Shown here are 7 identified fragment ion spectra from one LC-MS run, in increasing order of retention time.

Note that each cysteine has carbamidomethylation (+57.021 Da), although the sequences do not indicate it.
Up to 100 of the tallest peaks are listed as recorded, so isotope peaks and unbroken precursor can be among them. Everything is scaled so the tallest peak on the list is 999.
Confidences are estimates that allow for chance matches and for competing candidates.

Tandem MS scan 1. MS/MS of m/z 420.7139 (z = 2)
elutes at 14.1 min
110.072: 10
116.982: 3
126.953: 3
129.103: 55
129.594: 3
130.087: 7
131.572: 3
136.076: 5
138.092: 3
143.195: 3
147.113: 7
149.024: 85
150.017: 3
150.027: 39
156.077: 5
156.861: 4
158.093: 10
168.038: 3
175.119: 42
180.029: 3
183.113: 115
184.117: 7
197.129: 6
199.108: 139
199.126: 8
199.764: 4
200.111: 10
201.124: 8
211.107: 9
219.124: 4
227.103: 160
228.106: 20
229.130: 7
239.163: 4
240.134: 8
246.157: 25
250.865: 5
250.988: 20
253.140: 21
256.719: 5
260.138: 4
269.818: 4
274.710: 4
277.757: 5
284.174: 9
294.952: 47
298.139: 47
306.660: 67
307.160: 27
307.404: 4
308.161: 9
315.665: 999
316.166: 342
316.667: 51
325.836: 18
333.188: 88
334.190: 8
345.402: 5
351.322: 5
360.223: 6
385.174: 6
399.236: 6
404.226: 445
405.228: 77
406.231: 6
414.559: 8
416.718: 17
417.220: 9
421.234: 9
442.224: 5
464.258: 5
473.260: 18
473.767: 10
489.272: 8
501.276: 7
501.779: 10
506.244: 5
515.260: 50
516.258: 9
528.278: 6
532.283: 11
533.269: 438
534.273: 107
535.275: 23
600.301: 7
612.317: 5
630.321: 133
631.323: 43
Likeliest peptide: (pyro)-QVPEASAR (99%)
Annotation:
- 158.093: y1-NH3
- 175.119: y1
- 183.113: a2
- 184.117: a2 13C
- 197.129: int VP
- 199.108: int PE-CO
- 200.111: int PE-CO 13C
- 211.107: b2
- 227.103: int PE
- 228.106: int PE 13C
- 229.130: y2-NH3
- 246.157: y2
- 298.139: int PEA
- 306.660: y6-H2O 2+
- 307.160: y6-H2O 2+ 13C
- 315.665: y6 2+
- 316.166: y6 2+ 13C
- 316.667: y6 2+ 13C2
- 333.188: y3
- 334.190: y3 13C
- 385.174: int PEAS
- 404.226: y4
- 405.228: y4 13C
- 406.231: y4 13C2
- 515.260: y5-H2O
- 516.258: y5-H2O 13C
- 533.269: y5
- 534.273: y5 13C
- 535.275: y5 13C2
- 612.317: y6-H2O
- 630.321: y6
- 631.323: y6 13C

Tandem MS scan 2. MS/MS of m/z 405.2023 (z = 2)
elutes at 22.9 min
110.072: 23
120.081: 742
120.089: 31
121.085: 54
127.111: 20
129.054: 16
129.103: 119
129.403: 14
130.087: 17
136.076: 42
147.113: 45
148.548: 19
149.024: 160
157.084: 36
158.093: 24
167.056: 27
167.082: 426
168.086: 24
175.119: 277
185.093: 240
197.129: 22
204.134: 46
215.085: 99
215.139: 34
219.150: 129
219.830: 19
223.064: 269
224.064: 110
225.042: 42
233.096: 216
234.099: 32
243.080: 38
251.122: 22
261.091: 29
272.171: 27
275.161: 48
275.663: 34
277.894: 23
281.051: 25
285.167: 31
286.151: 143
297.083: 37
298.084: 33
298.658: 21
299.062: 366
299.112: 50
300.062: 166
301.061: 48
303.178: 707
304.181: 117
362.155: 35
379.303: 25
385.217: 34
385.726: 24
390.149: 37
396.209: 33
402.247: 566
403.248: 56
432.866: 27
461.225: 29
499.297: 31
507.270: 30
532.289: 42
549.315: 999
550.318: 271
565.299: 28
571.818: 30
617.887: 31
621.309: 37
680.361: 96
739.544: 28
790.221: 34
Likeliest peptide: Q(deam)MFVQR (99%)
Annotation:
- 120.081: F immonium
- 121.085: F immonium 13C
- 158.093: y1-NH3
- 175.119: y1
- 233.096: a2
- 234.099: a2 13C
- 243.080: b2-H2O
- 261.091: b2
- 275.161: y4 2+
- 275.663: y4 2+ 13C
- 285.167: y2-H2O
- 286.151: y2-NH3
- 303.178: y2
- 304.181: y2 13C
- 385.217: y3-NH3
- 390.149: b3-H2O
- 402.247: y3
- 403.248: y3 13C
- 532.289: y4-NH3
- 549.315: y4
- 550.318: y4 13C
- 680.361: y5

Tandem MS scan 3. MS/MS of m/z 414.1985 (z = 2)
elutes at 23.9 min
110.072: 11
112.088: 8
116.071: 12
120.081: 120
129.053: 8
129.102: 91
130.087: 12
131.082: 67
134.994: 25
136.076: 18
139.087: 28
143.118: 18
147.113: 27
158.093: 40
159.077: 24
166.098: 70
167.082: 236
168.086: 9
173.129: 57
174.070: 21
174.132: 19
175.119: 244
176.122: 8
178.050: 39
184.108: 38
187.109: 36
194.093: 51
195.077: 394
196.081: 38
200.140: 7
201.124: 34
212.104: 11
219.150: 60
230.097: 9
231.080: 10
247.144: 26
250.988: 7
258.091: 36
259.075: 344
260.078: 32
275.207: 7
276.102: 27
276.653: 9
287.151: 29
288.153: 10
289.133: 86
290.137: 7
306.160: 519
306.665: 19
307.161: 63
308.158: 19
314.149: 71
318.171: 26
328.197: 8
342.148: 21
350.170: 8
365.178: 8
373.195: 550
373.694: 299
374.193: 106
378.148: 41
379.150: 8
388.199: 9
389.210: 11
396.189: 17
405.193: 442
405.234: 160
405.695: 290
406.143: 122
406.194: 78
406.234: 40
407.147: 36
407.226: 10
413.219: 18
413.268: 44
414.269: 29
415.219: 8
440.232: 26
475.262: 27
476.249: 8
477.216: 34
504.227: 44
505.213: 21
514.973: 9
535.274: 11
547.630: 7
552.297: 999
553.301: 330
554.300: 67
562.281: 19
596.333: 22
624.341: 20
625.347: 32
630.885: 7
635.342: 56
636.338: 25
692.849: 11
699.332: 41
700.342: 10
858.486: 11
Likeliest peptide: QM(ox)FVMR (99%)
Annotation:
- 112.088: R-NH3 immonium
- 120.081: F immonium
- 158.093: y1-NH3
- 175.119: y1
- 176.122: y1 13C
- 212.104: b2-CH4SO
- 219.150: int FV-CO
- 247.144: int FV
- 258.091: b2-H2O
- 259.075: b2-NH3
- 260.078: b2-NH3 13C
- 276.102: b2
- 276.653: y4 2+
- 289.133: y2-NH3
- 290.137: y2-NH3 13C
- 306.160: y2
- 307.161: y2 13C
- 318.171: y5-CH4SO 2+
- 350.170: y5 2+
- 388.199: y3-NH3
- 405.193: p-H2O 2+
- 405.695: p-H2O 2+ 13C
- 406.143: b3-NH3
- 406.194: p-H2O 2+ 13C2
- 407.147: b3-NH3 13C
- 504.227: b4-H2O
- 505.213: b4-NH3
- 535.274: y4-NH3
- 552.297: y4
- 553.301: y4 13C
- 554.300: y4 13C2
- 699.332: y5

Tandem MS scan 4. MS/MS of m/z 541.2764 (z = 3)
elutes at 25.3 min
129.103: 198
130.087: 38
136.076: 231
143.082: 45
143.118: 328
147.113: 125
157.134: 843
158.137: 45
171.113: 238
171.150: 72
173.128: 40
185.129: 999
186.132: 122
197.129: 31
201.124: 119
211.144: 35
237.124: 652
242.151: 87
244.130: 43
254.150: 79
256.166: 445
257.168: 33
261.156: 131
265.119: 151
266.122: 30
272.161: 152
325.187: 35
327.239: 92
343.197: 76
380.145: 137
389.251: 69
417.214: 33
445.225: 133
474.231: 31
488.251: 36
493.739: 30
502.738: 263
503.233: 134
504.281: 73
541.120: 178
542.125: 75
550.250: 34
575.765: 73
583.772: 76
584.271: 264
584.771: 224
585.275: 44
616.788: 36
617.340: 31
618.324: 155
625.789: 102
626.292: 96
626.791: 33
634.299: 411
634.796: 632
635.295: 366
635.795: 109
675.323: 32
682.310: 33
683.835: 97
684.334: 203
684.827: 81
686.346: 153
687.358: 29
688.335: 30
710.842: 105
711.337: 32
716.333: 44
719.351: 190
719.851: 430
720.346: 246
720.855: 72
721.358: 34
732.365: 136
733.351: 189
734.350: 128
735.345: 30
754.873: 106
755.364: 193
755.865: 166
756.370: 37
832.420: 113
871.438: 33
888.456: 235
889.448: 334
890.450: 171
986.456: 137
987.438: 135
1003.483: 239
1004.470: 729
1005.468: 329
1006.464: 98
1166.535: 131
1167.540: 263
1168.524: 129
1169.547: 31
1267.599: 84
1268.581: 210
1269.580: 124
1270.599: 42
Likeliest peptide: LAAVTYNGVDNN(deam)KNK (98%)
Annotation:
- 129.103: y1-H2O
- 130.087: y1-NH3
- 136.076: Y immonium
- 143.082: int AA
- 143.118: int AV-CO
- 147.113: y1
- 157.134: a2
- 158.137: a2 13C
- 171.113: int AV
- 173.128: int VT-CO
- 185.129: b2
- 186.132: b2 13C
- 201.124: int VT
- 237.124: int TY-CO
- 242.151: int AAV
- 244.130: y2-NH3
- 254.150: int AVT-H2O
- 256.166: b3
- 257.168: b3 13C
- 261.156: y2
- 265.119: int TY
- 266.122: int TY 13C
- 272.161: int AVT
- 343.197: int AAVT
- 389.251: y3
- 445.225: y8 2+
- 493.739: y9-NH3 2+
- 504.281: y4
- 583.772: y10 2+
- 618.324: y5
- 625.789: y11-NH3 2+
- 626.292: y11-NH3 2+ 13C
- 626.791: y11-NH3 2+ 13C2
- 634.299: y11 2+
- 634.796: y11 2+ 13C
- 635.295: y11 2+ 13C2
- 635.795: y11 2+ 13C3
- 675.323: y12-NH3 2+
- 683.835: y12 2+
- 710.842: y13-NH3 2+
- 711.337: y13-NH3 2+ 13C
- 716.333: y6-NH3
- 719.351: y13 2+
- 733.351: y6
- 734.350: y6 13C
- 754.873: y14 2+
- 832.420: y7
- 871.438: y8-H2O
- 889.448: y8
- 890.450: y8 13C
- 986.456: y9-NH3
- 1003.483: y9
- 1166.535: y10
- 1267.599: y11

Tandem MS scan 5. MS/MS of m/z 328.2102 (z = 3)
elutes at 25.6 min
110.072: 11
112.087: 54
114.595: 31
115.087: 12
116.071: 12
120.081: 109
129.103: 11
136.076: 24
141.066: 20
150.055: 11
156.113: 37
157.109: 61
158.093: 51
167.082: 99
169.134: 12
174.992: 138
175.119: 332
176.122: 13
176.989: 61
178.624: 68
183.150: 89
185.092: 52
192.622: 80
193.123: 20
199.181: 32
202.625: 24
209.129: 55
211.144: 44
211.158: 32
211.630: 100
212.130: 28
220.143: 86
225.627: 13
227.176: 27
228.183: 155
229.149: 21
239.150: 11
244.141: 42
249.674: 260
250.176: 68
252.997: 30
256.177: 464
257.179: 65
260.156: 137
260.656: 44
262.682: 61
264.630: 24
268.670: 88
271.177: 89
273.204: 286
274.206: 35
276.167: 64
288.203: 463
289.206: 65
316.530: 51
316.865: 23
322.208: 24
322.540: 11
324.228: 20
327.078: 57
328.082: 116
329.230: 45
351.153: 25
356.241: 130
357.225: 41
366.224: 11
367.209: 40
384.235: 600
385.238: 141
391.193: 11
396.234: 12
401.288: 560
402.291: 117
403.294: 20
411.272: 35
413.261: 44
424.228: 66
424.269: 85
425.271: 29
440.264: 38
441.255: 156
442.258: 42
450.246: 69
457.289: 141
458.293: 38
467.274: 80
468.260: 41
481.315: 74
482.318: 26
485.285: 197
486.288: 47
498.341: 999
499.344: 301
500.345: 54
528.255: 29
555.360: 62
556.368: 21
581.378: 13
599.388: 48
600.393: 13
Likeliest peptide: RVQTPLLR (99%)
Annotation:
- 112.087: R-NH3 immonium
- 120.081: b2-NH3 2+
- 157.109: y1-H2O
- 158.093: y1-NH3
- 175.119: y1
- 176.122: y1 13C
- 183.150: int PL-CO
- 192.622: b3 2+
- 193.123: b3 2+ 13C
- 199.181: int LL-CO
- 211.144: int PL
- 227.176: int LL
- 228.183: a2
- 239.150: b2-NH3
- 249.674: y4 2+
- 250.176: y4 2+ 13C
- 256.177: b2
- 257.179: b2 13C
- 271.177: y2-NH3
- 288.203: y2
- 289.206: y2 13C
- 322.208: p-H2O 3+
- 322.540: p-H2O 3+ 13C
- 324.228: int PLL
- 356.241: a3
- 366.224: b3-H2O
- 367.209: b3-NH3
- 384.235: b3
- 385.238: b3 13C
- 401.288: y3
- 402.291: y3 13C
- 403.294: y3 13C2
- 457.289: a4
- 458.293: a4 13C
- 467.274: b4-H2O
- 468.260: b4-NH3
- 481.315: y4-NH3
- 482.318: y4-NH3 13C
- 485.285: b4
- 486.288: b4 13C
- 498.341: y4
- 499.344: y4 13C
- 500.345: y4 13C2
- 581.378: y5-H2O
- 599.388: y5
- 600.393: y5 13C

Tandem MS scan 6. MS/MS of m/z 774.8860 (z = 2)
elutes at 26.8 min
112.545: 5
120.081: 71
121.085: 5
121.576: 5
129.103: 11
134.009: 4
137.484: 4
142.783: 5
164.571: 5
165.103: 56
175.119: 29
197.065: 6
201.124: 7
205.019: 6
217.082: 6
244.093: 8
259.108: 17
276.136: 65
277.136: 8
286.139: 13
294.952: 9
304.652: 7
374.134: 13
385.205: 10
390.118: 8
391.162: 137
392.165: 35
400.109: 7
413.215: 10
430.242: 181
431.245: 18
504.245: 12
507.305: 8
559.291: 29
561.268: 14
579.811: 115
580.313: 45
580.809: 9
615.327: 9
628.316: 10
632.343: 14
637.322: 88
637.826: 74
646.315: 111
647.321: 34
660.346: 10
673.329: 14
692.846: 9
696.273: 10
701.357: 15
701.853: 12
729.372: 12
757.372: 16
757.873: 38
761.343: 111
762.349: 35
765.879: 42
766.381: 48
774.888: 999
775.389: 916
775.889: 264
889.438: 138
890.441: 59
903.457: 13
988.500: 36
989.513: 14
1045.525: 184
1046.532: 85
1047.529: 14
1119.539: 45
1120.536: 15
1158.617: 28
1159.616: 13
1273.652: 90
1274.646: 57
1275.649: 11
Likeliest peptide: FQDLGVKN(deam)SEPSAR (99%)
Annotation:
- 120.081: F immonium
- 121.085: F immonium 13C
- 175.119: y1
- 217.082: int SE
- 244.093: int QD
- 259.108: b2-NH3
- 276.136: b2
- 277.136: b2 13C
- 286.139: int DLG
- 374.134: b3-NH3
- 391.162: b3
- 392.165: b3 13C
- 413.215: y4-NH3
- 430.242: y4
- 431.245: y4 13C
- 504.245: b4
- 559.291: y5
- 561.268: b5
- 579.811: y11 2+
- 580.313: y11 2+ 13C
- 580.809: y11 2+ 13C2
- 628.316: y6-H2O
- 632.343: a6
- 637.322: y12 2+
- 637.826: y12 2+ 13C
- 646.315: y6
- 647.321: y6 13C
- 660.346: b6
- 692.846: y13-NH3 2+
- 701.357: y13 2+
- 701.853: y13 2+ 13C
- 761.343: y7
- 762.349: y7 13C
- 765.879: p-H2O 2+
- 766.381: p-NH3 2+
- 774.888: p 2+
- 775.389: p 2+ 13C
- 775.889: p 2+ 13C2
- 889.438: y8
- 890.441: y8 13C
- 903.457: b8
- 988.500: y9
- 1045.525: y10
- 1046.532: y10 13C
- 1047.529: y10 13C2
- 1119.539: b10
- 1120.536: b10 13C
- 1158.617: y11
- 1159.616: y11 13C
- 1273.652: y12
- 1274.646: y12 13C
- 1275.649: y12 13C2

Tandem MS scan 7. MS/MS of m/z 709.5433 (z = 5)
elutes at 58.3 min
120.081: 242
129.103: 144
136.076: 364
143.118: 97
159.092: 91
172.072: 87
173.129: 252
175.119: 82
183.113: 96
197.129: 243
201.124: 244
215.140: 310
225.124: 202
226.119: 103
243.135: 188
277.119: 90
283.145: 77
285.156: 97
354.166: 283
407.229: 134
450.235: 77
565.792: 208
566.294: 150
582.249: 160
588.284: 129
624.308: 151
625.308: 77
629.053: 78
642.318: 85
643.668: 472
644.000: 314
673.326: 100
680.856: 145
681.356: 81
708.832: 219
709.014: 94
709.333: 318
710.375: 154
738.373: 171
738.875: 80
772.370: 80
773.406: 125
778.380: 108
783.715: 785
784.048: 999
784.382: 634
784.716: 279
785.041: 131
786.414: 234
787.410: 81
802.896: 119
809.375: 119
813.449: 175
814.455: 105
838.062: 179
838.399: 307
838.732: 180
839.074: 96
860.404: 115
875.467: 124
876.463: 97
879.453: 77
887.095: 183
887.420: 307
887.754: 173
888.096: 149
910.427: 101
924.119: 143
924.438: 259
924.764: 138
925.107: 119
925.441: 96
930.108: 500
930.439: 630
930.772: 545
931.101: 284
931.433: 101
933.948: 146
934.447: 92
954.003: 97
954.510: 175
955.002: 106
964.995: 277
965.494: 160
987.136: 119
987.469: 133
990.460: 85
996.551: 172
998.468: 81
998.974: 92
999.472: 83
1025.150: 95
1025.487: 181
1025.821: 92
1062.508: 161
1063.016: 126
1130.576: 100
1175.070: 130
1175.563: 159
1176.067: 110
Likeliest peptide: ELEVNGIEFYPQKEFDEDLEDKTENDKIR as its M+1 isotope (85%)
Annotation:
- 120.081: F immonium
- 136.076: Y immonium
- 172.072: int NG
- 175.119: y1
- 215.140: a2
- 225.124: b2-H2O
- 226.119: int PQ
- 243.135: b2
- 277.119: int EF
- 285.156: int NGI
- 354.166: b3-H2O
- 624.308: y10 2+
- 642.318: b6
- 680.856: y11 2+
- 681.356: y11 2+ 13C
- 738.373: y12 2+
- 738.875: y12 2+ 13C
- 783.715: y19 3+
- 784.048: y19 3+ 13C
- 784.382: y19 3+ 13C2
- 784.716: y19 3+ 13C3
- 802.896: y13 2+
- 838.062: y20 3+
- 838.399: y20 3+ 13C
- 838.732: y20 3+ 13C2
- 839.074: y20 3+ 13C3
- 860.404: y14 2+
- 875.467: y7
- 876.463: y7 13C
- 887.095: y21 3+
- 930.108: y22 3+
- 930.439: y22 3+ 13C
- 930.772: y22 3+ 13C2
- 931.101: y22 3+ 13C3
- 933.948: y15 2+
- 934.447: y15 2+ 13C
- 998.468: y16 2+
- 998.974: y16 2+ 13C
- 999.472: y16 2+ 13C2
- 1062.508: y17 2+
- 1063.016: y17 2+ 13C
- 1175.070: y19 2+
- 1175.563: y19 2+ 13C
- 1176.067: y19 2+ 13C2

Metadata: Taxonomy: Homo sapiens. Peptides were produced with trypsin as the protease. Peptide fragmentation: HCD.